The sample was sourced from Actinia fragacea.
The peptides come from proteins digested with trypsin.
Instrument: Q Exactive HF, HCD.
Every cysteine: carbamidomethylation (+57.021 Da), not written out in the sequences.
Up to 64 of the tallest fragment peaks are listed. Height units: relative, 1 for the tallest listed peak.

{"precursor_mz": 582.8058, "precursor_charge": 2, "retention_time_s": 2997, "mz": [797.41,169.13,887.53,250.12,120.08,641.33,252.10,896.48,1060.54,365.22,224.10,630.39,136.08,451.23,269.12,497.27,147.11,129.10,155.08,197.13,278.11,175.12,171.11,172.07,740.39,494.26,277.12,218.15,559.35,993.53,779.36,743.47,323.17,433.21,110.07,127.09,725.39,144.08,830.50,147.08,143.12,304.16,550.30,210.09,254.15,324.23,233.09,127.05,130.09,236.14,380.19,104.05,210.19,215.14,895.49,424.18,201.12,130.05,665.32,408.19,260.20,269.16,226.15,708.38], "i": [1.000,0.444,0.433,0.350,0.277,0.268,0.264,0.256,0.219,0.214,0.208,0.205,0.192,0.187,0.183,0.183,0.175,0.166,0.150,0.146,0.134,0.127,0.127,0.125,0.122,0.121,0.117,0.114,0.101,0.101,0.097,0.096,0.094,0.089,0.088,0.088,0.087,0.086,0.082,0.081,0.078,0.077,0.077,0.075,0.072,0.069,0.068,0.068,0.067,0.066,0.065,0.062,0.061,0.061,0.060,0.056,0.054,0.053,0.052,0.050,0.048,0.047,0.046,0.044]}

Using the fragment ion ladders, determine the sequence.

A neutral mass of 1163.597 Da follows from the precursor at m/z 582.8058 with charge 2+.

From a start of water plus a proton (19.018), the y ions read from the C-terminal end:
y1 147.11: +128.09 = K
y2 218.15: +71.04 = A
y3 365.22: +147.07 = F
y4 494.26: +129.04 = E
y5 641.33: +147.07 = F
y6 740.39: +99.06 = V
y7 797.41: +57.02 = G
y8 896.48: +99.07 = V
y9 993.53: +97.05 = P
Delta (MH+ - last y): 171.07 = perhaps G + N (order unknown)

From the N-terminus, the b series, with one proton (1.007) as its origin:
b2 172.07: +171.06 = perhaps G + N (order unknown)
b3 269.12: +97.05 = P

Sequence with mass gaps: <171.06>PVGVFEFAK.

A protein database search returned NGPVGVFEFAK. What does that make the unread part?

The gap of 171.06 is NG, calculated 171.064.
Peptide mass: 1163.598 Da (calculated).

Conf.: 99%
Matched peaks: 147.11 (y1) | 218.15 (y2) | 365.22 (y3) | 494.26 (y4) | 641.33 (y5) | 740.39 (y6) | 797.41 (y7) | 896.48 (y8) | 993.53 (y9) | 497.27 (y9^2) | 172.07 (b2) | 269.12 (b3) | 129.10 (y1-H2O) | 130.09 (y1-NH3) | 201.12 (y2-NH3) | 252.10 (b3-NH3) | 408.19 (b5-NH3) | 144.08 (a2) | 127.09 (internal GP-CO) | 155.08 (internal GP) | 169.13 (internal PV-CO) | 197.13 (internal PV) | 254.15 (internal GPV) | 277.12 (internal FE) | 304.16 (internal GVF) | 424.18 (internal FEF) | 433.21 (internal GVFE) | 120.08 (imm F)